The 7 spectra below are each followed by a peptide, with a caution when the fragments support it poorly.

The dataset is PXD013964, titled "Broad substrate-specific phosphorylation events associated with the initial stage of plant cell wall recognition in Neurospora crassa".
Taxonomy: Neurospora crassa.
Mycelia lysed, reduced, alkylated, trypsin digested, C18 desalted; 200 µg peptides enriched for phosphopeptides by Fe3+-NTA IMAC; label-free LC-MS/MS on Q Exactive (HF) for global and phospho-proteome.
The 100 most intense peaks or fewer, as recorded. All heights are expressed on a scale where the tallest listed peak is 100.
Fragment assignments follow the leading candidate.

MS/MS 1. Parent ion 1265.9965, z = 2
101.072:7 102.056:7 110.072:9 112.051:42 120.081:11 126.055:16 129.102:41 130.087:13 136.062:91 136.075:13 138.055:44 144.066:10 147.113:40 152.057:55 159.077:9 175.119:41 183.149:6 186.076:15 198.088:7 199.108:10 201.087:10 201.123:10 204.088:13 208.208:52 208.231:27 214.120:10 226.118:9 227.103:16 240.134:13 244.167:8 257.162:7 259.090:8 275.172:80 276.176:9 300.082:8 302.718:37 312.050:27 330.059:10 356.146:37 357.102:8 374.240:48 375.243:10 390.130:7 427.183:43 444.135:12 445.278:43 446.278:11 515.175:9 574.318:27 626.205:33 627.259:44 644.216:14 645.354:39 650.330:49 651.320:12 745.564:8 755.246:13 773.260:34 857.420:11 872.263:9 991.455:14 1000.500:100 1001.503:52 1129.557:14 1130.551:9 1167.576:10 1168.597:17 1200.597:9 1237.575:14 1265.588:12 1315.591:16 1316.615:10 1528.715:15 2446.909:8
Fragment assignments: no ion series assigned
Assignment: none found

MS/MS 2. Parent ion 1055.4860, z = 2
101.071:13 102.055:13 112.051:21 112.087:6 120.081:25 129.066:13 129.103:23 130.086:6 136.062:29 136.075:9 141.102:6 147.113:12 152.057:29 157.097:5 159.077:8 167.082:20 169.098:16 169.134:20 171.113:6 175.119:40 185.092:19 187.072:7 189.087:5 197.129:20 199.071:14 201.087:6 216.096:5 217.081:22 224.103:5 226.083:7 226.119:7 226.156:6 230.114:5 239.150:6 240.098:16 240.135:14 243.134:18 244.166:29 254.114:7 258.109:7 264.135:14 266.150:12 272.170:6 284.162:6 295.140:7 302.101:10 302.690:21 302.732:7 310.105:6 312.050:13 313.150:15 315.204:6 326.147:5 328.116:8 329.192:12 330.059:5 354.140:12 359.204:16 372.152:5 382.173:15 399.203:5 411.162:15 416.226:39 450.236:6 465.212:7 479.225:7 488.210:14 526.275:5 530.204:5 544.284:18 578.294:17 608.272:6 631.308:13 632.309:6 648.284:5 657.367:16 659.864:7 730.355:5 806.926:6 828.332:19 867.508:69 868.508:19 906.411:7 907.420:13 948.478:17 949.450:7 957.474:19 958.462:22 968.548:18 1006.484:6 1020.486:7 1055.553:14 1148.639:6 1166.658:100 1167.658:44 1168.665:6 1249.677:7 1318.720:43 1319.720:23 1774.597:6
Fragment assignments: {"175.119": "y1 +R", "359.204": "y3 +PS", "416.226": "y4 +G", "544.284": "y5 +Q", "657.367": "y6 +L", "867.508": "y8 +PL", "968.548": "y9 +T", "1166.658": "y11 +PT", "197.129": "b2 +VP", "399.203": "y4-NH3", "526.275": "y5-H2O", "1148.639": "y11-H2O", "1249.677": "y12-H3PO4", "266.150": "b3-H3PO4", "450.236": "b5-H3PO4", "530.204": "b5-H2O", "578.294": "b7-H3PO4", "169.134": "a2", "216.096": "int SGA", "313.150": "int PSGA", "101.071": "imm Q", "112.087": "imm R-NH3", "868.508": "y8 13C", "1167.658": "y11 13C", "1168.665": "y11 13C2"}
Assignment: VPS(ph)PSGAST(ph)PTTPLLQGPSR
Confidence: about even
Other possibilities: VPSPS(ph)GAST(ph)PTTPLLQGPSR [less likely]; VPSPSGAS(ph)T(ph)PTTPLLQGPSR [less likely]; VPS(ph)PSGAS(ph)TPTTPLLQGPSR [less likely]
The fragments leave the site open.

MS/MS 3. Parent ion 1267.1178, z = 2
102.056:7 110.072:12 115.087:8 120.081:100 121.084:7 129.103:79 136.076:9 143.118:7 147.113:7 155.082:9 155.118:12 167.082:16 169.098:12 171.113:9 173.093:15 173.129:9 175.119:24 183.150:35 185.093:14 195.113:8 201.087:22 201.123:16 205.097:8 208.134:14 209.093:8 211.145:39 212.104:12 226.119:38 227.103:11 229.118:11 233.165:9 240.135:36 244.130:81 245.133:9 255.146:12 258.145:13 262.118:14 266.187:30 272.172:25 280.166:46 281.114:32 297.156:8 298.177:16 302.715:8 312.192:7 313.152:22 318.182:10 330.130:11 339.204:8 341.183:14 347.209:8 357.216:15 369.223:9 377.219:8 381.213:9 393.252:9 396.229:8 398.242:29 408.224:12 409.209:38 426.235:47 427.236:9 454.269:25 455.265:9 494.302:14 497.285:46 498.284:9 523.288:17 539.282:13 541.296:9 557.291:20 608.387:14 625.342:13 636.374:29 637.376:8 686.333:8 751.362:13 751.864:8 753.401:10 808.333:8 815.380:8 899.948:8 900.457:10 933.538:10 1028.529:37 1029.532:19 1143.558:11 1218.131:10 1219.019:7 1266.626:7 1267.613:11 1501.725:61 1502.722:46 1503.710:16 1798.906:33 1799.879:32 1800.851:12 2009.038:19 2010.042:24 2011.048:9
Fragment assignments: {"175.119": "y1 +R", "272.172": "y2 +P", "497.285": "y4 +PQ", "625.342": "y5 +Q", "753.401": "y6 +Q", "1028.529": "y8 +FQ", "1143.558": "y9 +D", "1501.725": "y12 +PNF", "751.362": "y12(2+)", "1798.906": "y15 +PSL", "899.948": "y15(2+)", "2009.038": "y17 +PL", "244.130": "b2 +KD", "255.146": "y2-NH3", "226.119": "b2-H2O", "227.103": "b2-NH3", "313.152": "b3-H3PO4", "426.235": "b4-H3PO4", "523.288": "b5-H3PO4", "636.374": "b6-H3PO4", "933.538": "b9-H3PO4", "686.333": "b12-H2O(2+)", "1266.626": "p(2+)", "280.166": "int LPS-H2O", "298.177": "int LPS", "120.081": "imm F", "121.084": "imm F 13C", "245.133": "b2 13C", "427.236": "b4-H3PO4 13C", "498.284": "y4 13C", "637.376": "b6-H3PO4 13C", "751.864": "y12(2+) 13C", "900.457": "y15(2+) 13C", "1029.532": "y8 13C", "1502.722": "y12 13C", "1503.710": "y12 13C2", "2010.042": "y17 13C", "2011.048": "y17 13C2"}
Assignment: KDS(ph)IPLPSLPNFDFQQQPQPR via the M+1 peak
Confidence: almost certain
Intensity explained: 50%

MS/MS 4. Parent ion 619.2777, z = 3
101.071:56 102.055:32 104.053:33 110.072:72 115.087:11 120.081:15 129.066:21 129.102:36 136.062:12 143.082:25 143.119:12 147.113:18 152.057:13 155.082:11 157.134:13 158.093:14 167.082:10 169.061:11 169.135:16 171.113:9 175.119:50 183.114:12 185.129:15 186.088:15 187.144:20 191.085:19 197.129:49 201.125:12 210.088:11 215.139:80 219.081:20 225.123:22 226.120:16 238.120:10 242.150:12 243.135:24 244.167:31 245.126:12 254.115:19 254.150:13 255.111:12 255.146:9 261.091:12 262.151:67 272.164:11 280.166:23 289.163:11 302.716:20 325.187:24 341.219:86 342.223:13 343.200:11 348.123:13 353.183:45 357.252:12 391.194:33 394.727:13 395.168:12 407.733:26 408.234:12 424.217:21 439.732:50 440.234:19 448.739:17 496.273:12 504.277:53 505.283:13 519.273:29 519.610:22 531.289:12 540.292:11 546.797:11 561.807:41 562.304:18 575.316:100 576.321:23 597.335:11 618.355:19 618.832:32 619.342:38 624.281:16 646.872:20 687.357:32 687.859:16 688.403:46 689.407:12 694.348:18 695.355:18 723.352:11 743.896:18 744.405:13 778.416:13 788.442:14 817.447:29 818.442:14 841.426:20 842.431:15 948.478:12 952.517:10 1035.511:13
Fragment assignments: {"175.119": "y1 +R", "262.151": "y2 +S", "391.194": "y3 +E", "504.277": "y4 +L", "575.316": "y5 +A", "688.403": "y6 +I", "817.447": "y7 +E", "948.478": "y8 +M", "1035.511": "y9 +S", "158.093": "y1-NH3", "245.126": "y2-NH3", "624.281": "b7-H3PO4", "723.352": "b8-H3PO4", "348.123": "int SME", "101.071": "imm Q", "102.055": "imm E", "104.053": "imm M", "505.283": "y4 13C", "576.321": "y5 13C", "689.407": "y6 13C", "818.442": "y7 13C"}
Assignment: S(ph)NTGPQGVSMEIALESR
Confidence: highly likely
Other possibilities: SNT(ph)GPQGVSMEIALESR [less likely]
The fragments leave the site open.
Mass error: -3.8 ppm | Intensity explained: 29%

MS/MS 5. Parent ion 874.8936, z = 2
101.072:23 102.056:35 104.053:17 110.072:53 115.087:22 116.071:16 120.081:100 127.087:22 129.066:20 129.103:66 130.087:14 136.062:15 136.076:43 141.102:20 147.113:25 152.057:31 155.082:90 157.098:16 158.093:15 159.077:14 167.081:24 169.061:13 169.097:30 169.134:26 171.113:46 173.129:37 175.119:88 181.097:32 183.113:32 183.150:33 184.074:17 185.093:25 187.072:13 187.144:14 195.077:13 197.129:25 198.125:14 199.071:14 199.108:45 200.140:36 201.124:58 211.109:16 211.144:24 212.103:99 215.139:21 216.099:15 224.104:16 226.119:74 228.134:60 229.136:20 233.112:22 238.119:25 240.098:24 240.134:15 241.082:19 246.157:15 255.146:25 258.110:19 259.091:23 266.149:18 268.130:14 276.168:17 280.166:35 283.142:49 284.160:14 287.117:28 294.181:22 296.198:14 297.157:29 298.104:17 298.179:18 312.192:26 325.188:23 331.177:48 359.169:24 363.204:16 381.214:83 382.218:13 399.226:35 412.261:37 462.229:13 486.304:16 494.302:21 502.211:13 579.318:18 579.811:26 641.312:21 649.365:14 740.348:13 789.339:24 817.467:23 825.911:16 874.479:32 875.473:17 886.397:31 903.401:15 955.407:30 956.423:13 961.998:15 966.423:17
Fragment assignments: {"287.117": "y2 +HM", "502.211": "y4 +SQ", "789.339": "y7 +GMV", "886.397": "y8 +P", "199.108": "b2 +TP", "312.192": "b3 +L", "399.226": "b4 +S", "955.407": "y9-H3PO4", "181.097": "b2-H2O", "294.181": "b3-H2O", "381.214": "b4-H2O", "494.302": "b5-H2O", "171.113": "a2", "825.911": "p-H3PO4(2+)", "101.072": "imm Q", "104.053": "imm M", "110.072": "imm H", "382.218": "b4-H2O 13C", "956.423": "y9-H3PO4 13C"}
Assignment: TPLSIPSS(ph)PGMVSQHM
Confidence: more likely than not
Other possibilities: TPLSIPS(ph)SPGMVSQHM [less likely]
The fragments leave the site open.

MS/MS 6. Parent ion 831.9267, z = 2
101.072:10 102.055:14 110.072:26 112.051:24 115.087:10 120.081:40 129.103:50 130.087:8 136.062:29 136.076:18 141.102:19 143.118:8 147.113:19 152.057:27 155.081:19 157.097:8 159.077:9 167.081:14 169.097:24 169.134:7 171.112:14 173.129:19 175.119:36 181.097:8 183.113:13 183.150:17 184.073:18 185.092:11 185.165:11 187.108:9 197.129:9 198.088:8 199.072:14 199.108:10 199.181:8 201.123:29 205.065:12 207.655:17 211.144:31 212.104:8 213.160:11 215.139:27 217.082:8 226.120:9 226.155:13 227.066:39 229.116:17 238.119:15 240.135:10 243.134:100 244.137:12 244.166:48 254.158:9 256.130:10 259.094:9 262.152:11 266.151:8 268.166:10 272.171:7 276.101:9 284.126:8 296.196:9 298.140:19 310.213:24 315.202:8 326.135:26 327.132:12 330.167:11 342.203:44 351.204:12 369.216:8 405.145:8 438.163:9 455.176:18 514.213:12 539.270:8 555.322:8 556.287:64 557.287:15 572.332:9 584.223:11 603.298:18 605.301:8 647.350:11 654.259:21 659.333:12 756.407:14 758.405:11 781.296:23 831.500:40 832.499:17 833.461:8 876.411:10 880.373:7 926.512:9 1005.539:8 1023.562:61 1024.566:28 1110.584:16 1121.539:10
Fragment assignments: {"175.119": "y1 +R", "262.152": "y2 +S", "654.259": "y6", "1121.539": "y11", "243.134": "b2 +LE", "342.203": "b3 +V", "244.137": "y2-H2O", "556.287": "y6-H3PO4", "756.407": "y8-H3PO4", "926.512": "y10-H3PO4", "1023.562": "y11-H3PO4", "1110.584": "y12-H3PO4", "215.139": "a2", "226.120": "int PGA", "268.166": "int PGL", "369.216": "int PGLT", "102.055": "imm E", "557.287": "y6-H3PO4 13C", "1024.566": "y11-H3PO4 13C"}
Assignment: LEVLSPGLTVPGAS(ph)SR
Confidence: more likely than not
Other possibilities: LEVLSPGLTVPGASS(ph)R [less likely]
The fragments leave the site open.

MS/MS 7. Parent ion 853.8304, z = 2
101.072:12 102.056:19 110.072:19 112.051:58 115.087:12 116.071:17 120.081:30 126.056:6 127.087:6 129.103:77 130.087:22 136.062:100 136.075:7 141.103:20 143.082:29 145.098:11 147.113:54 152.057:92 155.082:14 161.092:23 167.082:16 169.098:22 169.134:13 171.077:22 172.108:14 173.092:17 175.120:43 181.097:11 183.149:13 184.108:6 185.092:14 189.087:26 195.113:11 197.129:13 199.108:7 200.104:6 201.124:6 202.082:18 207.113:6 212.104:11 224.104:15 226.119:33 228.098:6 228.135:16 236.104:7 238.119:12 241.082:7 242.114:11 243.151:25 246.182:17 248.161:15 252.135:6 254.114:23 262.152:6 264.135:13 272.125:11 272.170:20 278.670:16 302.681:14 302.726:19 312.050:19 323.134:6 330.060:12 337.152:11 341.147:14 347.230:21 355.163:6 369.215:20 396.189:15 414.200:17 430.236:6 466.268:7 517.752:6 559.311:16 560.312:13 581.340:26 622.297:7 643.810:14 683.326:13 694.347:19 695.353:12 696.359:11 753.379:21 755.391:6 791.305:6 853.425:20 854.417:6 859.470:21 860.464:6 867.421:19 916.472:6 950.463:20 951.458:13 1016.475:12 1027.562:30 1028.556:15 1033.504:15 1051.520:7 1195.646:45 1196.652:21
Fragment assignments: {"147.113": "y1 +K", "246.182": "y2 +V", "347.230": "y3 +T", "753.379": "y7", "867.421": "y8 +N", "189.087": "b2 +TS", "129.103": "y1-H2O", "130.087": "y1-NH3", "950.463": "y9-H3PO4", "171.077": "b2-H2O", "272.125": "b3-H2O", "161.092": "a2", "120.081": "imm F", "951.458": "y9-H3PO4 13C"}
Assignment: TSTS(ph)TTT(ph)NGDSFTVK
Confidence: less likely
Other possibilities: TST(ph)STTT(ph)NGDSFTVK [less likely]; TSTST(ph)TT(ph)NGDSFTVK [less likely]; TSTS(ph)TT(ph)TNGDSFTVK [less likely]
The fragments leave the site open.